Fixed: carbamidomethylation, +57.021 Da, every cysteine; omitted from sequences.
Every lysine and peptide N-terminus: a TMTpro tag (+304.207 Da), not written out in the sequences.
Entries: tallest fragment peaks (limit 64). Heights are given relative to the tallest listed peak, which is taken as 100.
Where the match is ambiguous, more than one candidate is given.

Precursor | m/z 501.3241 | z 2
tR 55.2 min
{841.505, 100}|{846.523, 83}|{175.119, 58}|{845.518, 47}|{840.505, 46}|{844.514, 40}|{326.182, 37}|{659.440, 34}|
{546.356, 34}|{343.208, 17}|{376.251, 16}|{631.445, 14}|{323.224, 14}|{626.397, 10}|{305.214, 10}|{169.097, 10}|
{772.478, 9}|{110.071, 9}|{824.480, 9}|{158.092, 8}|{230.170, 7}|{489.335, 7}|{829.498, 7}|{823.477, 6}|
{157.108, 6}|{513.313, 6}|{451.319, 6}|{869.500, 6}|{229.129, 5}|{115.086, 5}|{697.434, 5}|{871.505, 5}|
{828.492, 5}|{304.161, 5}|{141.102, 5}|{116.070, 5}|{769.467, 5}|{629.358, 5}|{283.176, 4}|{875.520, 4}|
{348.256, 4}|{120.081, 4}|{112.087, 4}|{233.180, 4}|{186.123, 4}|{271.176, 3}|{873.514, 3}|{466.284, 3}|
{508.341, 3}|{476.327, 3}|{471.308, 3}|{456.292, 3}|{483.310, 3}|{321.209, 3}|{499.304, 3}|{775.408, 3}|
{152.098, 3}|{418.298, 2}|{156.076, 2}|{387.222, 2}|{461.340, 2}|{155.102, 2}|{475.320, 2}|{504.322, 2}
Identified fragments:
ion	m/z
y1	175.119
y3	343.208
y4	456.292
y5	513.313
y6	626.397
b1	376.251
b2	489.335
b3	546.356
b4	659.440
y1-H2O	157.108
y1-NH3	158.092
y2-NH3	229.129
y3-NH3	326.182
a1	348.256
a2	461.340
a4	631.445
imm. R-NH3	112.087
intact tag	305.214
Interpretation: ALGIPAR (prob. 95%)
Modified residues: only the fixed ones
Monoisotopic mass: 1000.6354 Da
Mass error: -1.8 ppm
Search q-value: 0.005
Source protein: Protein-glutamine gamma-glutamyltransferase 4 (TGM4, P49221)
Residues: 281-287
Protein's organism: Homo sapiens
Neutral mass: 1000.634 Da

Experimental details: The sample was sourced from Homo sapiens. The proteins had been digested by trypsin. Peptides were fragmented with HCD and the spectra were recorded on Orbitrap Exploris 480.